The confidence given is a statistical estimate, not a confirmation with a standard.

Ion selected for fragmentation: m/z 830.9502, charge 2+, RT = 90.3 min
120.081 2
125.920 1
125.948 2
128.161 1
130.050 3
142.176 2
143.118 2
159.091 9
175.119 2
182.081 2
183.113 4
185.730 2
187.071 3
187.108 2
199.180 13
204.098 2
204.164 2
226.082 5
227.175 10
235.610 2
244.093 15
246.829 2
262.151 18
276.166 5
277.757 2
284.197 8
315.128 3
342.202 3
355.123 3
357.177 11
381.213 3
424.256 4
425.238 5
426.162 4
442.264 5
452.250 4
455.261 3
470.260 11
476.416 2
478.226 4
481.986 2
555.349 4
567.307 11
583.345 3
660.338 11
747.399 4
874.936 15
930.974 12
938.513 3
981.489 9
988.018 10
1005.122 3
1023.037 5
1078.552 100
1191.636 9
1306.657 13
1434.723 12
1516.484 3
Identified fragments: y1 at 175.119, y2 at 262.151, y4 at 478.226, y7 at 747.399, y10 at 1078.552, y11 at 1191.636, y12 at 1306.657, y14 at 1434.723, b2 at 227.175, b3 at 284.197, b5 at 470.260, b6 at 583.345, b5-H2O at 452.250, a2 at 199.180, a5 at 442.264, a6 at 555.349, internal AD at 187.071, internal GAD at 244.093, internal LGAD at 357.177, imm F at 120.081
Proposed peptide: LLGADLPFSAVVTDSR (almost certain, 99%)
Modifications: none; Mass error: +1.6 ppm; Explained intensity: 60%; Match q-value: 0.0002; Protein's organism: Candidatus Thiodictyon; Measured neutral mass: 1659.886 Da; Order not fixed by the main ion series: P7-S9, A10-V12, T13-D14

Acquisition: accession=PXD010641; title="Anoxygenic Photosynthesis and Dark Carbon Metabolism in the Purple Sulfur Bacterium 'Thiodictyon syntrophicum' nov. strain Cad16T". Sample from Candidatus Thiodictyon syntrophicum str. Cad16. Sample conditions: strain: Cad16T; genome: GCA_002813775.1; material: cells from in situ dialysis bag culture; medium: autotrophic Pfennig's medium II; setting: Lake Cadagno chemocline, in situ. Peptides were produced with trypsin as the protease. Recorded with HCD fragmentation (instrument: Q Exactive).